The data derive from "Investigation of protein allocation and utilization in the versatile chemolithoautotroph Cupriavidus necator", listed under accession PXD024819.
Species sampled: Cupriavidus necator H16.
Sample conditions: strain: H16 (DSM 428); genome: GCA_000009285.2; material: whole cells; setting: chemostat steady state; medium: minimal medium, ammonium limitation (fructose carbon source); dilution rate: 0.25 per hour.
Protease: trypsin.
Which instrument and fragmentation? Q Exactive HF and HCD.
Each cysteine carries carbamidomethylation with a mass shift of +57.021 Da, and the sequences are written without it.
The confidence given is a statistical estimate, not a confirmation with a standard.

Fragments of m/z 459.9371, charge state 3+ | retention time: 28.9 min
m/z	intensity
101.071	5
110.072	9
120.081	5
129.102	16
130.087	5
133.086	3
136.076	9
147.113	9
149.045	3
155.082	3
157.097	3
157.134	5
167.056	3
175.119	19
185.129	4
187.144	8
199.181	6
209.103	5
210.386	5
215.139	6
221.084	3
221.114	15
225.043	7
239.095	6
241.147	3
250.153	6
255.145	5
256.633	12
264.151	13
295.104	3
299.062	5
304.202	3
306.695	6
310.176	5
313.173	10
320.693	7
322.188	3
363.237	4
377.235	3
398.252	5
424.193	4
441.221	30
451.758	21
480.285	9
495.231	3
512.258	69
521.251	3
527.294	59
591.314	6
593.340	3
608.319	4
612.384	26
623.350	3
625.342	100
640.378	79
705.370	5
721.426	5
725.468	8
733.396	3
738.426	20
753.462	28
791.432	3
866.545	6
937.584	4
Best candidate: ERLQIILAHER (very strong)
Molecular formula: C60H104N20O17
Calculated monoisotopic mass: 1376.7888 Da
Precursor mass error: +0.5 ppm
Bond coverage: 6 of 10
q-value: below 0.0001
Source protein: Cell division topological specificity factor (minE, Q0KFI5)
Protein positions: 20-30
Order not fixed by the main ion series: E1-Q4, H9-E10
Annotated peaks: 625.34 -> y5; 640.38 -> b5; 512.26 -> y4; 527.29 -> b4; 441.22 -> y3; 753.46 -> b6; 612.38 -> a5; 738.43 -> y6; 175.12 -> y1; 221.11 -> y3++; 264.15 -> b4++; 256.63 -> y4++; 313.17 -> y5++; 110.07 -> imm. H; 725.47 -> a6; 320.69 -> b5++; 866.55 -> b7; 255.15 -> b4-H2O++; 101.07 -> imm. Q; 157.13 -> int. LA-CO; 209.10 -> int. AH; 398.25 -> int. RLQ; 937.58 -> b8; 185.13 -> int. LA; 424.19 -> y3-NH3; 608.32 -> y5-NH3; 593.34 -> b10-H2O++; 377.24 -> b6++; 322.19 -> int. LAH; 495.23 -> y4-NH3; 623.35 -> b5-NH3